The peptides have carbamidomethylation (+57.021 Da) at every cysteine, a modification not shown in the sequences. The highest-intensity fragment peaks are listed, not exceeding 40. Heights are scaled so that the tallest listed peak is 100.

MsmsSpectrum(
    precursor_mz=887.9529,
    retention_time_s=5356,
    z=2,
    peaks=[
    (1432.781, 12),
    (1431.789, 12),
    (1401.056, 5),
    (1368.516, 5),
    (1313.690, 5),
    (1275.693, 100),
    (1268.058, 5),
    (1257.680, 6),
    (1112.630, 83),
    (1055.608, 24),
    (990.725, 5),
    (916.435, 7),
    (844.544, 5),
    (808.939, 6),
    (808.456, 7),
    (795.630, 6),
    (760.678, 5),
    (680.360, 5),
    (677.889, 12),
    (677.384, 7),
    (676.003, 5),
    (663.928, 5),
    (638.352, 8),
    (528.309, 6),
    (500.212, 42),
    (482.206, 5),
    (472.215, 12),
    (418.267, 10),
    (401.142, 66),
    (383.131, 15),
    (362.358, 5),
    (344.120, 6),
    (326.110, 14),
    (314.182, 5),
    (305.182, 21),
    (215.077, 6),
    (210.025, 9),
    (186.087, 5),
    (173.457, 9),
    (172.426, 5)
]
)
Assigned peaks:
  186.087 internal-GQ
  305.182 y3
  326.110 b3-H2O
  344.120 b3
  383.131 b4-H2O
  401.142 b4
  418.267 y4
  472.215 a5
  482.206 b5-H2O
  500.212 b5
  528.309 y10++
  638.352 y12++
  808.939 y16++
  1055.608 y10
  1112.630 y11
  1257.680 y12-H2O
  1275.693 y12
  1431.789 y14
  1432.781 y14 13C
Candidate: [Carbamyl]-DGQGVYGPVEQALIGTK
Reliability: about even, 55%
Next best: something unlisted, about even, 45%

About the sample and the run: Sample source (organism): Dehalococcoides mccartyi CBDB1. The sample: strain: CBDB1; material: cells; medium: carbonate-buffered synthetic medium with acetate, hydrogen and 1,2,3-trichlorobenzene. Protease used: trypsin.